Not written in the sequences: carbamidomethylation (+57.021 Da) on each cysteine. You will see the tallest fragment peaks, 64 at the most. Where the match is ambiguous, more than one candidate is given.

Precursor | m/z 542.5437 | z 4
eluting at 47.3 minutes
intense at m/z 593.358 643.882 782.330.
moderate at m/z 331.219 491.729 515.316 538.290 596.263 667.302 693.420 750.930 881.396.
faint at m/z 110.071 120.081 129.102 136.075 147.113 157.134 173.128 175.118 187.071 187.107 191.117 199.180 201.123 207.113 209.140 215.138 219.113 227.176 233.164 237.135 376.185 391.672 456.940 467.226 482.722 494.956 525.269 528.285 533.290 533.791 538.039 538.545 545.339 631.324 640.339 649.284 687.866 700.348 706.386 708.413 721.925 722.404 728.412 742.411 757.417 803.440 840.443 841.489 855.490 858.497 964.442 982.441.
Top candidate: HVTEEADVTVGPLIFLDRR 99%
PTMs: none | Monoisotopic mass: 2166.1433 Da | Error: +1.1 ppm | Share of listed intensity explained: 79% | Cleavages seen: 11 of 18 | Precursor neutral mass: 2166.146 Da | Order taken from the database: H1-V2, T3-E4, V10-G11, P12-I14, F15-D17
Peak identities: 175.118 (y1), 331.219 (y2), 706.386 (y5), 515.316 (y8(2+)), 593.358 (y10(2+)), 643.882 (y11(2+)), 693.420 (y12(2+)), 750.930 (y13(2+)), 237.135 (b2), 467.226 (b4), 596.263 (b5), 667.302 (b6), 782.330 (b7), 391.672 (b7(2+)), 881.396 (b8), 982.441 (b9), 491.729 (b9(2+)), 742.411 (y13-NH3(2+)), 649.284 (b6-H2O), 964.442 (b9-H2O), 482.722 (b9-H2O(2+)), 209.140 (a2), 538.039 (precursor-H2O(4+)), 538.290 (precursor-NH3(4+)), 173.128 (int VT-CO), 187.071 (int AD), 199.180 (int LI-CO), 201.123 (int VT), 227.176 (int LI), 376.185 (int FLD), 110.071 (imm. H), 120.081 (imm. F), 538.545 (precursor-NH3(4+) iso1)

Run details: Experimental condition: run type: standard. The method of fragmentation was HCD. The peptides are synthetic standards.